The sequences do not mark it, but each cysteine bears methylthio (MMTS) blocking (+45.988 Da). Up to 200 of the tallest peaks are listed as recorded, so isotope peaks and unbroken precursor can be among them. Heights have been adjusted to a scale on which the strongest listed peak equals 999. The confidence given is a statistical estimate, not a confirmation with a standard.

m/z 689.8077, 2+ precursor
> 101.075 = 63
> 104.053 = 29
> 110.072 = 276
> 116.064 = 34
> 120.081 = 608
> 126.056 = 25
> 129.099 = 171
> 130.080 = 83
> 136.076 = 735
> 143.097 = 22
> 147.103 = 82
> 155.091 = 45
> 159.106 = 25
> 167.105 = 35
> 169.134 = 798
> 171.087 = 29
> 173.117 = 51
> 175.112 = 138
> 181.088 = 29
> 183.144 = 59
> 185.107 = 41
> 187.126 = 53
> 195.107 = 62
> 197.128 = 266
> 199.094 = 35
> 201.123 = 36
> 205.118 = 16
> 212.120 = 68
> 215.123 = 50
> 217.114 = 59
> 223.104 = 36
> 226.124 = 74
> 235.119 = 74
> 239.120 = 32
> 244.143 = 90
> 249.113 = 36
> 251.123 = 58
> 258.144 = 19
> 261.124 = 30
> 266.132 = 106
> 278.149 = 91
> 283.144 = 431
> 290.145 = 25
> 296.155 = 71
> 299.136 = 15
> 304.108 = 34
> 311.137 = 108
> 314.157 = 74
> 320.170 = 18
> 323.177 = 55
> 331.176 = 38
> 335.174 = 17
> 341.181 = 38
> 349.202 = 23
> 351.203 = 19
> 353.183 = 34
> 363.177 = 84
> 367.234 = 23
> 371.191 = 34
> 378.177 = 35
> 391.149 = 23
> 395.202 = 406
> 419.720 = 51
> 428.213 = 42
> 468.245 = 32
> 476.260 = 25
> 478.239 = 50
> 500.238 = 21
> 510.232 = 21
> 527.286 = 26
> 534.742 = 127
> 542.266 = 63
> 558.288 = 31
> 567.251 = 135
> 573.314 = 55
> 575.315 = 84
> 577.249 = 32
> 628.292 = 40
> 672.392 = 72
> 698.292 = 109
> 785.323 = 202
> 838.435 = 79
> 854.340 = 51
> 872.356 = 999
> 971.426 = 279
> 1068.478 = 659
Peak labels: 395.202 is y3 | 510.232 is y4 | 567.251 is y5 | 698.292 is y6 | 785.323 is y7 | 872.356 is y8 | 971.426 is y9 | 1068.478 is y10 | 534.742 is y10^2+ | 311.137 is b2 | 378.177 is y3-NH3 | 854.340 is y8-H2O | 283.144 is a2 | 169.134 is PV-CO internal | 197.128 is PV internal | 261.124 is YP internal | 371.191 is PVSS internal | 104.053 is imm. M | 120.081 is imm. F | 136.076 is imm. Y
Top hit: FYPVSSMGDYGR, probability 99%
Formula: C62H87N15O19S
Monoisotopic mass: 1377.6023 Da
Matched intensity: 63%
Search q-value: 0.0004

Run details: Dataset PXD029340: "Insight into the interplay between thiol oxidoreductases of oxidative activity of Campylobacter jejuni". Source organism: Campylobacter jejuni subsp. jejuni 81116. Sample details: strain: 81116; genome: CP000814; material: cells; extract: periplasmic proteins (osmotic shock, TCA precipitation); medium: BHI with 5% fetal bovine serum; time: 16-18 h; setting: microaerobic, 37 °C. Cleaved with trypsin. What were the spectra measured on? Q Exactive.